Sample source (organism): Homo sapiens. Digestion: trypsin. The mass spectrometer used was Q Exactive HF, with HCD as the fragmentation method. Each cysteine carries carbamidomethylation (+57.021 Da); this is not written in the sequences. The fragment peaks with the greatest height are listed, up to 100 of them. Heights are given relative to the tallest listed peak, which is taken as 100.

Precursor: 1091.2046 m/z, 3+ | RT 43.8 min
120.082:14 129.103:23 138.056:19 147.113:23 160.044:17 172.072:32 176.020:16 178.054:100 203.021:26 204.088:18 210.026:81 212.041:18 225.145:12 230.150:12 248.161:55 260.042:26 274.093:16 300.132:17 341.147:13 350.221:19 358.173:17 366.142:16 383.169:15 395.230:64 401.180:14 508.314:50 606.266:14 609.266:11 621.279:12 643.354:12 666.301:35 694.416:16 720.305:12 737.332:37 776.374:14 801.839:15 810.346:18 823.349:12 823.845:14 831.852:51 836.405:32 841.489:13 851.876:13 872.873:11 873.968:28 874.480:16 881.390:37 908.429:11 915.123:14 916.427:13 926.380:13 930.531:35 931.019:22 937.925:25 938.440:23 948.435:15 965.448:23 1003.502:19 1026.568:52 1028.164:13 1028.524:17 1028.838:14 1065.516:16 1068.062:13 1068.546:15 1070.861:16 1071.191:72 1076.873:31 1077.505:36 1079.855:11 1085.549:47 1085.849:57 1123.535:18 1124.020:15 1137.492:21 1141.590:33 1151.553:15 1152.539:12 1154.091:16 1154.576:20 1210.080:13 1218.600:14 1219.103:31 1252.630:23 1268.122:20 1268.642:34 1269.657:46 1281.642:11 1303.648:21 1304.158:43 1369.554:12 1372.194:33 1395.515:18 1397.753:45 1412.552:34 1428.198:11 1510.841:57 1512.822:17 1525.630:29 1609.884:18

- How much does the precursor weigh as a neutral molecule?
  3270.592 Da, which is the difference m/z − 1.00728 multiplied by 3.

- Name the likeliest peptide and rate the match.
  (carb)-QQTQHAVEGDCDIHVLKQDGQFSVLFTK
Assignment confidence: high

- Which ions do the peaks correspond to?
  395.230 [y3], 1510.841 [y13], 248.161 [y2], 1026.568 [y9], 831.852 [b14++], 508.314 [y4], 1269.657 [y11], 1397.753 [y12], 1304.158 [y23++ isotope], 737.332 [b6], 881.390 [b15++], 930.531 [y16++], 666.301 [b5], 1412.552 [b12], 1141.590 [y10], 1372.194 [y24++], 172.072 [b1], 836.405 [b7], 1219.103 [y21++ isotope], 1525.630 [b13], 873.968 [y15++], 937.925 [b16++], 129.103 [y1-H2O], 1252.630 [y11-NH3], 147.113 [y1], 965.448 [b8], 1303.648 [y23++], 1137.492 [b10], 1268.122 [y22++], 350.221 [int IHV], 1123.535 [b19++], 1395.515 [b12-NH3], 1609.884 [y14], 358.173 [int QTQ], 300.132 [b2], 1154.091 [y20++], 694.416 [y6], 948.435 [b8-NH3], 383.169 [b3-H2O], 120.082 [F immonium], 401.180 [b3], 1218.600 [y21++], 823.845 [b14-NH3++ isotope], 841.489 [y7], 1068.062 [y18++], 1210.080 [y21-NH3++], 720.305 [b6-NH3], 230.150 [y2-H2O], 823.349 [b14-NH3++], 872.873 [b15-NH3++]

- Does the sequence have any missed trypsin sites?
  Yes, 1; the enzyme did not cut after K17.

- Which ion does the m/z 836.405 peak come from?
  m/z 836.405 = b7; the first 7 residues (QQTQHAV), charge 1+.